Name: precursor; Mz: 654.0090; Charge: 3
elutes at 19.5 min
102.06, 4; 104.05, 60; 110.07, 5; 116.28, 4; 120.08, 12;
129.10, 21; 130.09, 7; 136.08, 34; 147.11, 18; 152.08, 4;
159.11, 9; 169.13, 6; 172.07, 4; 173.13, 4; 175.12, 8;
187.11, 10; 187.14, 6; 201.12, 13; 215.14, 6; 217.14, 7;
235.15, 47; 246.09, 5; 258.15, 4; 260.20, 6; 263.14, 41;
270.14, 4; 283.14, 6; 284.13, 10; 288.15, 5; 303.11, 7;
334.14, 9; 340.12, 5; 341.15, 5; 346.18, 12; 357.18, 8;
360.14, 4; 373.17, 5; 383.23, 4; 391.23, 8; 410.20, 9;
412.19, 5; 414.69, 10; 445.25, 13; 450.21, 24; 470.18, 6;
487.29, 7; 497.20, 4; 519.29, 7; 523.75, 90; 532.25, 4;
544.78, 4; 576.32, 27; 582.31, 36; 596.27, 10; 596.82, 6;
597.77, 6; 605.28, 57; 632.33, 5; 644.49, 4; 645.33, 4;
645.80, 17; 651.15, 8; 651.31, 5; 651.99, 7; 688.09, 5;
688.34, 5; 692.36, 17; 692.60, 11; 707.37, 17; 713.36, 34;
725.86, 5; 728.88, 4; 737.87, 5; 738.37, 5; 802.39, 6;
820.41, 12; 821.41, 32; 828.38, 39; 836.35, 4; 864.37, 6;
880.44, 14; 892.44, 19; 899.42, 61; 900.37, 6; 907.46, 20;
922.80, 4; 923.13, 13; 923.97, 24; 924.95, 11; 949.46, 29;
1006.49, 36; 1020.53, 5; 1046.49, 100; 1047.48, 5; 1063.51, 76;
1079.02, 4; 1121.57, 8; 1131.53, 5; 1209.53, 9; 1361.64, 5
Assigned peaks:
104.05,immonium M
235.15,y4-H2O++
923.97,y16++
129.10,y1-H2O
907.46,b16++
147.11,y1
880.44,y15++
201.12,b2
187.11,y3-NH3++
130.09,y1-NH3
487.29,y4
802.39,y13++
1361.64,y11
737.87,y12++
738.37,y12++ iso1
173.13,a2
102.06,immonium E
258.15,b3
728.88,y12-H2O++
Candidate sequences:
  ISGVEIMVEKEEEPKDK, probability 99%
Modifications: none
Chemical formula: C84H142N20O31S
Theoretical neutral mass: 1958.9871 Da
Precursor error: +9.2 ppm
Explained intensity: 19%
Bonds covered: 8 of 16
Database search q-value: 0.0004
Taxon: Acididesulfobacillus acetoxydans
Residues the ladder does not order: M7-E13, P14-D16
Apparently also in the isolation window: GGMGGGANMGQMLK, 2+, precursor 654.80. Ions: b3 246.09, y2 260.20, b4 303.11, b5 360.14, y3 391.23, y4 519.29, y5 576.32, y7 821.41, y8 892.44, y9 949.46, y10 1006.49

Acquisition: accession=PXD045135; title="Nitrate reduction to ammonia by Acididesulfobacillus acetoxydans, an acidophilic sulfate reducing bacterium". Sample: Acididesulfobacillus acetoxydans. Experimental condition: strain: DSM 29876; material: cells; medium: anoxic basal medium with glycerol and yeast extract; time: mid-exponential phase; treatment: nitrate as electron acceptor (20 mM nitrate). Digestion enzyme: trypsin. Measured on Orbitrap Exploris 480 (HCD).